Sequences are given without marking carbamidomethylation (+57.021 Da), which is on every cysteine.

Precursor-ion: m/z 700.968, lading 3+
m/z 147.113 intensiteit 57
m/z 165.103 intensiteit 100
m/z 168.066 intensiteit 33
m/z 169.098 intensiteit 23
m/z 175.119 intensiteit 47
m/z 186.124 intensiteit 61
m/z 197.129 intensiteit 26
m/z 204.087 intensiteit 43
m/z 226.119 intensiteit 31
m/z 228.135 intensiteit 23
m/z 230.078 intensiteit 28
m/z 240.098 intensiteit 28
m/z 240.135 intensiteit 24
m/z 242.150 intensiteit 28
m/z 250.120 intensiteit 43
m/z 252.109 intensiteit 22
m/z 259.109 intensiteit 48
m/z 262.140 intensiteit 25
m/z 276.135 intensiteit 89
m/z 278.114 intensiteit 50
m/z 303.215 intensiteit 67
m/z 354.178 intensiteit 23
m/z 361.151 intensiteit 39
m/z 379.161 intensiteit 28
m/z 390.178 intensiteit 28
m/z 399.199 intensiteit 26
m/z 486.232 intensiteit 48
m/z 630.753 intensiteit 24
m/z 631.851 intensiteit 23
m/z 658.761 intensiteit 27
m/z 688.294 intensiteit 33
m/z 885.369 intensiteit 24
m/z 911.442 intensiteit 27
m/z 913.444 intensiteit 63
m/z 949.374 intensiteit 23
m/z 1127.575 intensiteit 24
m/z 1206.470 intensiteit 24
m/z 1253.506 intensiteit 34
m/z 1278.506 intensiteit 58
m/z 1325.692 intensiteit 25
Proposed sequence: FQNYTLQQENM(+15.99)SDSHDK
Certainty: 99%
PTMs: oxidation on M11
Elemental formula: C87H129N25O34S
Matched intensity: 35%
Bond coverage: 9 of 16
Protein's organism: Plasmodium falciparum
Residues the ladder does not order: F1-Q2, Y4-Q7, Q8-E9, N10-M11, S12-D13
Peak annotations: y1 147.113, b2-NH3 259.109, y2 262.140, b2 276.135, internal NYT-H2O 361.151, internal NYT 379.161, b3 390.178, y3 399.199, y4 486.232, y11-H2O++ 658.761, y6 688.294, y8-CH4SO 885.369, y8 949.374, y10 1206.470

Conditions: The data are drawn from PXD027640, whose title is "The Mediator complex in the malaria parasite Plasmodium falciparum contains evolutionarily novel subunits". The sample material stems from Plasmodium falciparum 3D7. Recorded for this sample: strain: 3D7; genotype: PfMed31 HA-tagged; treatment: bait: PfMed31-HA. The enzyme used for digestion was trypsin. Instrument | Q Exactive.